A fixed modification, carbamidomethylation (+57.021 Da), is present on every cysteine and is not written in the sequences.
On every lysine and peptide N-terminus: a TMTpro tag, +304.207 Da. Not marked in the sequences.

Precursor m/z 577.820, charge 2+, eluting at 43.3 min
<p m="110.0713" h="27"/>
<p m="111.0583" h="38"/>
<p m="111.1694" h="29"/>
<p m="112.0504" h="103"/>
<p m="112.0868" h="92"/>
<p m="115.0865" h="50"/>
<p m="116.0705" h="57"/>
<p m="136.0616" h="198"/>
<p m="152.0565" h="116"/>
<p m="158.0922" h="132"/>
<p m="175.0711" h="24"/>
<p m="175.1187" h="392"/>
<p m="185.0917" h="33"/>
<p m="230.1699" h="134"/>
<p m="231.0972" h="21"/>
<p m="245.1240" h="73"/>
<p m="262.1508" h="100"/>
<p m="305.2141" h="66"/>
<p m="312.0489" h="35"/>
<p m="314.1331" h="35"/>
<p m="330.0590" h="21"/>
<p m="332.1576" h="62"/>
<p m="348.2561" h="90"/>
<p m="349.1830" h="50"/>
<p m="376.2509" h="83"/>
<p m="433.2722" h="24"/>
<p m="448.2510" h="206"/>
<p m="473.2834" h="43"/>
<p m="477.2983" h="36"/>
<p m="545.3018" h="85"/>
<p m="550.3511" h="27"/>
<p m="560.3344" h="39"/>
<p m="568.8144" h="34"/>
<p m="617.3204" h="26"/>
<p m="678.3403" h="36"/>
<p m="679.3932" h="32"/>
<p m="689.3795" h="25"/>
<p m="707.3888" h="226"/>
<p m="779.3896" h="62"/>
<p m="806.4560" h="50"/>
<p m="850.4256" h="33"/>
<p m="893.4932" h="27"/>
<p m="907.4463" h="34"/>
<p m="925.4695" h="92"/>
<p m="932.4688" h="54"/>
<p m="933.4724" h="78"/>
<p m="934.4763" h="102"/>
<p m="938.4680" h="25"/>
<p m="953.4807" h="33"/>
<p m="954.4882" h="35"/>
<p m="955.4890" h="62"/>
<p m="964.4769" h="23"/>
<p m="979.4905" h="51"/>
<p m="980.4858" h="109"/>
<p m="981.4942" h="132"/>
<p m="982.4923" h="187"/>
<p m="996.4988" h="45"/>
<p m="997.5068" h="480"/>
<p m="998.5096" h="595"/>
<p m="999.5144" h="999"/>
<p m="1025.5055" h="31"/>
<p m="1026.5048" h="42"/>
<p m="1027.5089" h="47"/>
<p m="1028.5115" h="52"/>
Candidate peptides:
* ATTEVSSR	0.99
Mods: only the fixed ones
Chemical formula: C41[13C]7H84N12[15N]2O18
Calculated mass: 1153.6264 Da
Matched intensity: 30%
Source protein: MAD2L1-binding protein (MAD2L1BP, Q15013)
Protein positions: 115-122
Neutral mass: 1153.625 Da
Stretches of unproven order: T3-E4
Identified fragments:
175.1187  y1
707.3888  b4
448.2510  y4
158.0922  y1-NH3
262.1508  y2
112.0868  Imm-R-NH3
348.2561  a1
376.2509  b1
245.1240  y2-NH3
305.2141  tag ion
779.3896  y7
332.1576  y3-NH3
349.1830  y3
806.4560  b5
560.3344  b3-H2O
477.2983  b2
678.3403  y6
568.8144  prec-H2O 2+
679.3932  a4
550.3511  a3
893.4932  b6
689.3795  b4-H2O

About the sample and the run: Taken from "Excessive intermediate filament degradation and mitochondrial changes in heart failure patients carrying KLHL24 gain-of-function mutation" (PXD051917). Derived from Homo sapiens. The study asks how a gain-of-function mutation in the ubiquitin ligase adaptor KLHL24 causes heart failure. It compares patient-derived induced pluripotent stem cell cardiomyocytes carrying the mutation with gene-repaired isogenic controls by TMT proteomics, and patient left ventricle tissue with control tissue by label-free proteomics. The peptides result from digestion with trypsin. Instrument: Orbitrap Exploris 480; fragmentation: HCD.